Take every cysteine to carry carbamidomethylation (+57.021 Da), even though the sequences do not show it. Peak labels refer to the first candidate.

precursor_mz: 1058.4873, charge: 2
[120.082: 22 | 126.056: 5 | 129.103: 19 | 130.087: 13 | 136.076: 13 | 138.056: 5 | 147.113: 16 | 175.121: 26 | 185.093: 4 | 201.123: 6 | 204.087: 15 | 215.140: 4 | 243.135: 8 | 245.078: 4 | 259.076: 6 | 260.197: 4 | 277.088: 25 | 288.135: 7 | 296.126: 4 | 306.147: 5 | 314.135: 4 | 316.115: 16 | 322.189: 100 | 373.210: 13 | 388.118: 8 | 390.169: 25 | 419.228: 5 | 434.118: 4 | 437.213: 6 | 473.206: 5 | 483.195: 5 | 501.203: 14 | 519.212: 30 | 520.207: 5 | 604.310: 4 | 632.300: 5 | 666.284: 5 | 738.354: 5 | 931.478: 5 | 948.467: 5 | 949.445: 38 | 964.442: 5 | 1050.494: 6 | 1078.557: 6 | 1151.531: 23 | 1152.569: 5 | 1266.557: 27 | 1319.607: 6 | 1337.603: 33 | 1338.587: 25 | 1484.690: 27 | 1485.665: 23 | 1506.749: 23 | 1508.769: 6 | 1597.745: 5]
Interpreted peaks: y1 +R = 175.121; y2 +F = 322.189; y3 +N[Deamidated] = 437.213; y6 +TAE = 738.354; y8 +PN = 949.445; y9 +T = 1050.494; y10 +T = 1151.531; y11 +D = 1266.557; y12 +A = 1337.603; y13 +F = 1484.690; y14 +L = 1597.745; b2 +IE = 243.135; b3 +M[Oxidation] = 390.169; b4 +E = 519.212; b5 +L = 632.300; y12-H2O = 1319.607; b4-H2O = 501.203; a2 = 215.140; internal EN[Deamidated] = 245.078; internal EM[Oxidation]-H2O = 259.076; internal EM[Oxidation] = 277.088; internal AEN[Deamidated] = 316.115; imm. F = 120.082
Ranking:
- IEM[Oxidation]ELFADTTPNTAEN[Deamidated]FR (0.99)
Modified residues: oxidation on M3 and deamidation on N16
Molecular formula: C91H138N22O34S
Calculated mass: 2114.9467 Da
Precursor mass error: +6.3 ppm
Explained intensity: 62%
Bonds covered: 13 of 17
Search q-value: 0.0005

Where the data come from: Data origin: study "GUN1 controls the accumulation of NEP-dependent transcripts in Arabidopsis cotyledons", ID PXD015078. The analysed material came from Arabidopsis thaliana. Recorded for this sample: strain: Col-0; genotype: wild type; material: seedlings (cotyledons); treatment: lincomycin; time: 6 days after sowing; extract: soluble protein fraction. For digestion, trypsin was used. The mass spectrometer was Q Exactive.